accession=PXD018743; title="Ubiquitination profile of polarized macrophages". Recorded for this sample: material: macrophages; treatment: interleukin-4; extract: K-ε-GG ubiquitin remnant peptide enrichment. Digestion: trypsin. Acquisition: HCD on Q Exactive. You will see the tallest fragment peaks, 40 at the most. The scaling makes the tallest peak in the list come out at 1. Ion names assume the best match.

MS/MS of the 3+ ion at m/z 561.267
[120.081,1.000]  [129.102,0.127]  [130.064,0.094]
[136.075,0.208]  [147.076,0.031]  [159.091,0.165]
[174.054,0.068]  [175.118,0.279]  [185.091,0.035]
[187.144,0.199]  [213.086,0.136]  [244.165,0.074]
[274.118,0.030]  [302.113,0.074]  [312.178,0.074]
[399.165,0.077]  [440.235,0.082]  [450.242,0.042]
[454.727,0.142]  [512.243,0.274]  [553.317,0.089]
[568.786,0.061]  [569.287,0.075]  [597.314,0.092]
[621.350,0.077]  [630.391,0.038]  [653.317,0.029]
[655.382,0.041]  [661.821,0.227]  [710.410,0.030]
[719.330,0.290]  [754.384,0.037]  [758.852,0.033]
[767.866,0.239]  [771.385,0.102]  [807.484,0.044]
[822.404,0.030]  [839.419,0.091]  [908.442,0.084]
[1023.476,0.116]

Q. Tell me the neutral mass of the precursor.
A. The expression (m/z − 1.00728) × 3 evaluates to 1680.779 Da.

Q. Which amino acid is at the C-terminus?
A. Arginine, i.e. R.

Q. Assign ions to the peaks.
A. 175.118 is y1 +R, 312.178 is y2 +H, 440.235 is y3 +Q, 553.317 is y4 +L, 771.385 is y5 +W[+31.9898], 908.442 is y6 +H, 454.727 is y6++, 1023.476 is y7 +D, 512.243 is y7++, 568.786 is y8++ +L, 661.821 is y9++ +W, 719.330 is y10++ +D, 767.866 is y11++ +P, 653.317 is y9-NH3++, 758.852 is y11-H2O++, 185.091 is PD-CO internal, 213.086 is PD internal, 274.118 is DW-CO internal, 302.113 is DW internal, 399.165 is PDW internal, 120.081 is F immonium, 159.091 is W immonium, 569.287 is y8++ 13C

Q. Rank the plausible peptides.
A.
* FPDWLDHW[+31.9898]LQHR - 0.90

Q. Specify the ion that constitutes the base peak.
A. The peak at m/z 120.081 is the ion F immonium, which here means the immonium ion of phenylalanine.

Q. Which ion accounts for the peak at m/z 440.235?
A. Ion y3 is the peak at m/z 440.235: the last 3 residues (QHR), charge 1+.

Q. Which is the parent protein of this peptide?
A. Metalloreductase STEAP3 (Steap3, Q8CI59), residues 291 to 302 (other genes whose proteins hold it: 1).

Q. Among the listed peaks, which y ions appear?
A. y1, y2, y3, y4, y5, y6, y7, y8, y9, y10 and y11.